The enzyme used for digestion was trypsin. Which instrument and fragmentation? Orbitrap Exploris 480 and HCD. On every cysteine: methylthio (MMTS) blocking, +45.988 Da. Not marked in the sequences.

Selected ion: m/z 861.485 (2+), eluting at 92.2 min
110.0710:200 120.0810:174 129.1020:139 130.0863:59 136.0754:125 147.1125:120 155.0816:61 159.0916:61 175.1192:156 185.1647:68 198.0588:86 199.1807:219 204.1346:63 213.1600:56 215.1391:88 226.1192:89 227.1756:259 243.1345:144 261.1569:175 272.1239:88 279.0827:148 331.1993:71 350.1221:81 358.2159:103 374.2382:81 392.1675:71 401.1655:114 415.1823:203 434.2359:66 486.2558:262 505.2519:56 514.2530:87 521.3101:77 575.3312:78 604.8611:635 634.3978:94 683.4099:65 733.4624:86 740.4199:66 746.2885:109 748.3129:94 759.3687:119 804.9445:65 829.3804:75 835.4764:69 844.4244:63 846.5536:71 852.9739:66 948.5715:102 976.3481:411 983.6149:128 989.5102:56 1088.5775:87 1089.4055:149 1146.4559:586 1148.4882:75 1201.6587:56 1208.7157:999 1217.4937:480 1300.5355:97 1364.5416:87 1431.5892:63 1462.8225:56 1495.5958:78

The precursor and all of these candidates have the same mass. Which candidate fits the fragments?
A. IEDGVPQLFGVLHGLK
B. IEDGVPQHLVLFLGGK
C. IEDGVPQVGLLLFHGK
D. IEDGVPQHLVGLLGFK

It is B, IEDGVPQHLVLFLGGK. The b and y ions that match come to 9 for A, 19 for B, 10 for C and 14 for D.

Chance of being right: 99%
Annotated peaks: 110.0710 immonium H | 120.0810 immonium F | 129.1020 y1-H2O | 130.0863 y1-NH3 | 147.1125 y1 | 185.1647 int. LV-CO | 204.1346 y2 | 213.1600 int. LV | 215.1391 a2 | 226.1192 int. PQ | 243.1345 b2 | 261.1569 y3 | 272.1239 int. DGV | 374.2382 y4 | 401.1655 int. EDGV | 415.1823 b4 | 486.2558 b9-H2O^2 | 514.2530 b5 | 521.3101 y5 | 575.3312 int. PQHLV | 604.8611 y11^2 | 634.3978 y6 | 733.4624 y7 | 740.4199 y14^2 | 804.9445 y15^2 | 846.5536 y8 | 852.9739 prec-NH3^2 | 983.6149 y9 | 989.5102 b9 | 1088.5775 b10 | 1201.6587 b11 | 1208.7157 y11 | 1462.8225 y14-NH3